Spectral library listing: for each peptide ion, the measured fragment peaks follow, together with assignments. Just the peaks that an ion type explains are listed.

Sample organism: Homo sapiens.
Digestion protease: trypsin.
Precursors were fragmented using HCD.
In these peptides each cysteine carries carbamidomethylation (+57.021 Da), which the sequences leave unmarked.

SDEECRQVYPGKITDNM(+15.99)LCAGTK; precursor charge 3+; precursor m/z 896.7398
129.102 0.427 = y1-H2O
130.086 0.052 = y1-NH3
136.075 0.383 = immonium Y
147.112 0.118 = y1
155.080 0.057 = int(PG)
186.122 0.067 = int(GK)
203.064 0.058 = b2
283.175 0.694 = int(PGK)
305.179 0.084 = y3
376.218 0.093 = y4
446.236 0.120 = int(YPGK)
453.174 0.052 = b7++
536.246 0.074 = y5
649.335 0.066 = y6
684.326 0.065 = y12++
761.370 0.232 = y14++
761.870 0.242 = y14++ isotope
781.864 0.308 = b13++
846.412 0.084 = y8-CH4SO
875.400 0.458 = precursor-CH4SO+++
889.904 0.079 = b15++
891.062 0.089 = precursor-NH3+++
891.400 0.248 = precursor-NH3+++ isotope
910.411 0.082 = y8
976.406 0.073 = a8
1004.405 0.392 = b8
1062.484 0.247 = y10-CH4SO
1126.483 0.378 = y10
1167.464 1.000 = b9
1175.568 0.072 = y11-CH4SO
1239.575 0.202 = y11
1521.729 0.086 = y14
Est. probability: 0.99

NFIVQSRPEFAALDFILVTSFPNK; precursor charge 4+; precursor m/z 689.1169
120.080 0.967 = immonium F
129.102 0.164 = y1-H2O
147.112 0.055 = y1
185.164 0.215 = int(IV-CO)
201.122 0.051 = int(VT)
212.101 0.270 = int(PN)
213.158 0.081 = int(IV)
217.096 0.182 = int(SF-H2O)
227.173 0.037 = int(IL)
234.122 0.751 = a2
235.106 0.046 = int(SF)
244.128 0.052 = y2-NH3
261.155 0.188 = y2
262.117 0.341 = b2
300.152 0.037 = int(ALD)
340.195 0.049 = y3-H2O
341.178 0.179 = y3-NH3
357.189 0.122 = b3-H2O
358.170 0.061 = b3-NH3
358.207 1.000 = y3
375.200 0.647 = b3
474.271 0.054 = b4
505.275 0.380 = y4
516.244 0.037 = int(PEFAA)
592.305 0.451 = y5
609.814 0.047 = b10++
645.327 0.071 = b11++
672.334 0.122 = b6-NH3
680.848 0.171 = b12++
693.351 0.760 = y6
774.415 0.046 = y7-H2O
792.423 0.441 = y7
794.905 0.077 = b14++
845.452 0.209 = b7
868.442 0.055 = b15++
905.499 0.270 = y8
Est. probability: 0.99